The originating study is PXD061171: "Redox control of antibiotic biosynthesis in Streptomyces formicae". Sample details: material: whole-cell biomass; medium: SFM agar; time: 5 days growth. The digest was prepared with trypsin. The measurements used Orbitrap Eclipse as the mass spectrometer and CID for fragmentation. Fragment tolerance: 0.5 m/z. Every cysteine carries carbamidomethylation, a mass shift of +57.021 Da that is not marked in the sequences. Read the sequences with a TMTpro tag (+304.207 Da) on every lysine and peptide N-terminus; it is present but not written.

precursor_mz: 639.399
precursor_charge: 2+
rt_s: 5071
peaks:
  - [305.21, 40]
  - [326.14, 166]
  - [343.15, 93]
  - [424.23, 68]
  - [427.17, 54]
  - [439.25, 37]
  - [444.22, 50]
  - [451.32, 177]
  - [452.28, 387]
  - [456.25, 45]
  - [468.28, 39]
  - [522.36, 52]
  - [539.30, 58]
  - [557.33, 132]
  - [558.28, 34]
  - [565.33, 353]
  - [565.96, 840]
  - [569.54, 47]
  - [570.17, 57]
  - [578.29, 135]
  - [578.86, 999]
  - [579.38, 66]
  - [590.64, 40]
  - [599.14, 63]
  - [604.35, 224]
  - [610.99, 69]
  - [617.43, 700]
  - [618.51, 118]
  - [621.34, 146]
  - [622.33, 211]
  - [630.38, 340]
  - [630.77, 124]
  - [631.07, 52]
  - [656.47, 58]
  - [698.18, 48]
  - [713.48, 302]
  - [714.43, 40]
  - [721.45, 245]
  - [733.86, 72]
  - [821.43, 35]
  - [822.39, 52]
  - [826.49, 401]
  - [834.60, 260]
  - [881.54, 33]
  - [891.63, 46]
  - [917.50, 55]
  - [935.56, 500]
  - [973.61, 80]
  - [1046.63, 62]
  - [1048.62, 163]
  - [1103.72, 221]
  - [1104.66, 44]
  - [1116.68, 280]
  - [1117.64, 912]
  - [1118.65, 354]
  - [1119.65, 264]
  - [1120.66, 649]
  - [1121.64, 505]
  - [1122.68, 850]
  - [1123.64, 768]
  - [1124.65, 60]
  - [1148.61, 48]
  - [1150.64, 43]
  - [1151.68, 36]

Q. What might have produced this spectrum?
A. FLGVLTPAR
Conf.: almost certain
Other contenders: none

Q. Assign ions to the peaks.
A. 326.14 [y3-NH3], 343.15 [y3], 424.23 [a1], 427.17 [y4-NH3], 444.22 [y4], 452.28 [b1], 539.30 [y5-H2O], 557.33 [y5], 558.28 [y5 isotope], 565.33 [b2], 604.35 [b3-H2O], 622.33 [b3], 630.38 [prec-H2O++], 656.47 [y6], 713.48 [y7], 714.43 [y7 isotope], 721.45 [b4], 826.49 [y8], 834.60 [b5], 917.50 [b6-H2O], 935.56 [b6], 1103.72 [b8], 1104.66 [b8 isotope]